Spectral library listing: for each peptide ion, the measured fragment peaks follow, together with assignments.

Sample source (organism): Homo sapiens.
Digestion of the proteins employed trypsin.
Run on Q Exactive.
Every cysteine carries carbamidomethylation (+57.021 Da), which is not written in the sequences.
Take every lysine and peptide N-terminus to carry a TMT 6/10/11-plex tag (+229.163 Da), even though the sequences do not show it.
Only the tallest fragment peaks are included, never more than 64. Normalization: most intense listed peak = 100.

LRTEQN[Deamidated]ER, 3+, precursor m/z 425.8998
110.071 [14]
112.087 [24] imm R-NH3
113.071 [6]
115.086 [16]
116.070 [27]
140.081 [6]
154.061 [5]
158.092 [24] y1-NH3+
175.119 [100] y1+
176.159 [6]
188.159 [11]
227.102 [8]
230.170 [81] whole tag
246.155 [9]
248.180 [8]
266.691 [35]
269.124 [10]
286.151 [8] y2-H2O+
286.707 [6]
287.135 [14] y2-NH3+
304.161 [100] y2+
315.259 [10] a1+
330.140 [6]
331.217 [11]
343.254 [12] b1+
345.197 [9]
351.228 [13]
357.224 [5]
359.211 [18]
360.209 [5]
360.280 [15]
365.225 [9] b4++
374.251 [8]
375.249 [11]
376.275 [12]
415.258 [5]
419.188 [12] y3+
428.236 [5]
430.249 [11]
438.262 [7]
450.776 [10]
454.334 [6]
476.235 [7]
482.328 [24] b2-NH3+
486.769 [8] b6++
505.255 [5]
506.258 [9]
530.217 [8] y4-NH3+
531.297 [7]
559.292 [16]
560.303 [7]
565.366 [6]
583.378 [10] b3-NH3+
605.281 [5]
630.328 [5]
674.354 [6]
693.316 [6]
712.418 [6] b4-NH3+
743.422 [5]
745.355 [18]
814.406 [5]
815.402 [10]
960.474 [6]
962.468 [6]
How sure: 99%

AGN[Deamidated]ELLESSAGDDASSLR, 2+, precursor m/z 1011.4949
111.326 [7]
112.086 [7] imm R-NH3
158.092 [13] y1-NH3+
175.118 [47] y1+
209.091 [10]
211.401 [9]
230.169 [60] whole tag
247.764 [8]
262.150 [13]
273.212 [15] a1+
294.073 [8]
298.448 [8]
301.206 [9] b1+
376.237 [12]
401.270 [20]
433.537 [9]
448.853 [9]
473.254 [100] b3+
533.302 [55] y5+
573.862 [10]
602.298 [19] b4+
648.330 [27] y6+
715.378 [14] b5+
794.828 [10]
827.640 [11]
978.454 [9] y10+
1065.478 [15] y11+
1136.028 [9]
1261.329 [10]
How sure: 98%

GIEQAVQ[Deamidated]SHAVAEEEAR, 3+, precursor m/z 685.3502
110.071 [100] imm H
112.086 [5] imm R-NH3
120.080 [5]
136.075 [10]
143.117 [6] internal AV-CO
158.092 [14] y1-NH3+
170.080 [6]
171.112 [6] internal AV
173.092 [5] internal AE-CO
173.149 [5]
175.118 [43] y1+
181.108 [5] internal HA-CO
197.102 [8] internal SH-CO
198.075 [12]
201.086 [7] internal AE
209.103 [10] internal HA
210.025 [4]
225.097 [10] internal SH
229.129 [6] y2-NH3+
230.169 [29] whole tag
237.122 [5]
240.097 [6]
241.081 [20] internal EE-H2O
246.155 [29] y2+
259.091 [12] internal EE
267.097 [8]
274.186 [14]
287.190 [10] b1+
296.134 [7] internal SHA
312.118 [18] internal AEE-H2O
329.191 [9]
330.128 [20] internal AEE
336.130 [4]
364.710 [6]
372.279 [11] a2+
375.198 [8] y3+
376.274 [24]
400.274 [18] b2+
473.327 [9]
501.322 [5] a3+
504.240 [7] y4+
529.316 [40] b3+
546.343 [11]
557.348 [6]
585.369 [32]
629.382 [7] a4+
656.417 [5]
657.374 [56] b4+
700.417 [12] a5+
704.318 [21] y6+
709.405 [5]
728.411 [61] b5+
803.386 [29] y7+
824.435 [6]
825.433 [8]
827.478 [19] b6+
874.423 [36] y8+
924.504 [6]
956.523 [17] b7+
1011.482 [7] y9+
1025.540 [8] b8-H2O+
1043.551 [17] b8+
1098.517 [6] y10+
1227.559 [6] y11+
How sure: 99%